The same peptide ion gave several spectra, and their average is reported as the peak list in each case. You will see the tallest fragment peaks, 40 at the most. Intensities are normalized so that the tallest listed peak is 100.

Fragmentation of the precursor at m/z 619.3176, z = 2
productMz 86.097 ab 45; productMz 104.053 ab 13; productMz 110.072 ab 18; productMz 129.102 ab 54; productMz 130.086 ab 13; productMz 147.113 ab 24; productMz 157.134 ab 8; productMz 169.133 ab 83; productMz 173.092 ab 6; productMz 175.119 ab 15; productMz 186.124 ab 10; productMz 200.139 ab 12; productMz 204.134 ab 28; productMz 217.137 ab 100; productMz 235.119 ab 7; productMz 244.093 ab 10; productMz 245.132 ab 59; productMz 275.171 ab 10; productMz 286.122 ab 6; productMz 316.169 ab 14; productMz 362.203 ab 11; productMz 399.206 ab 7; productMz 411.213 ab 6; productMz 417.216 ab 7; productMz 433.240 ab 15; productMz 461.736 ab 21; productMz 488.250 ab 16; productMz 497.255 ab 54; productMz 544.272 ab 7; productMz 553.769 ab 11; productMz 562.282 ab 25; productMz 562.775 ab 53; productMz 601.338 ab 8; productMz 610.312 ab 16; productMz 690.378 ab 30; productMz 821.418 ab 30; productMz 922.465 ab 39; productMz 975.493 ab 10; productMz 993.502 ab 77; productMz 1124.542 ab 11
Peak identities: 147.113 y(1); 204.134 y(2); 275.171 y(3); 362.203 y(4); 433.240 y(5); 562.282 y(6); 690.378 y(7); 821.418 y(8); 411.213 y(8)^2; 922.465 y(9); 461.736 y(9)^2; 993.502 y(10); 497.255 y(10)^2; 1124.542 y(11); 562.775 y(11)^2; 245.132 b(2); 316.169 b(3); 417.216 b(4); 129.102 y(1)-H2O; 130.086 y(1)-NH3; 186.124 y(2)-H2O; 544.272 y(6)-H2O; 975.493 y(10)-H2O; 488.250 y(10)-H2O^2; 553.769 y(11)-H2O^2; 399.206 b(4)-H2O; 217.137 a(2); 610.312 precursor-H2O^2; 173.092 int AT; 86.097 imm(L/I); 104.053 imm(M)
Peptide candidates: {"LMATMKEASAGK": 0.99}
Matched intensity: 83%
Bonds covered: 11 of 11
Organism: Escherichia coli

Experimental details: The sample under study is from Escherichia coli. The fragmentation method was HCD.